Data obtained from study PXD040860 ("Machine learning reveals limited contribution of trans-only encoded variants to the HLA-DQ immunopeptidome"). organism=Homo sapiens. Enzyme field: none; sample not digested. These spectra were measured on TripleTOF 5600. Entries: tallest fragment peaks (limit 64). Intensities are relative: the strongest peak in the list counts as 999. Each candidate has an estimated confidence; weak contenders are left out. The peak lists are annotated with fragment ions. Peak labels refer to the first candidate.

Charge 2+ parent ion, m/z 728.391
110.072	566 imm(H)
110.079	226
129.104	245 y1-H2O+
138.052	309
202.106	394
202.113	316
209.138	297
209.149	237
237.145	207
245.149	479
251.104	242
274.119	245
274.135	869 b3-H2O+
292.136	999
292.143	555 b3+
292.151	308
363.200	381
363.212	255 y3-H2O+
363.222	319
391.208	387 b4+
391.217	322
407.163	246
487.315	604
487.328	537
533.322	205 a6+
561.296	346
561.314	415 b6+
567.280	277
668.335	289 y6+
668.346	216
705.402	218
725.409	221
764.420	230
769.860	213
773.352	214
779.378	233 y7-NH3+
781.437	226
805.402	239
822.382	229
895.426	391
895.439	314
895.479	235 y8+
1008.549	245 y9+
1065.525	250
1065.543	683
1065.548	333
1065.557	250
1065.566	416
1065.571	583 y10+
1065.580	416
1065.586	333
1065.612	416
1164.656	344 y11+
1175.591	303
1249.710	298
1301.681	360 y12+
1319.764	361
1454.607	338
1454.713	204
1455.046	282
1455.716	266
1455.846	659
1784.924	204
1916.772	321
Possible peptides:
  GPHVGLVQASEHPK | 90%
Protein: Cochlin (COCH, O43405); Location: 201-214; Organism: Homo sapiens; Precursor neutral mass: 1454.767 Da; Residues whose order the peaks leave open: G1-P2, V7-Q8, A9-K14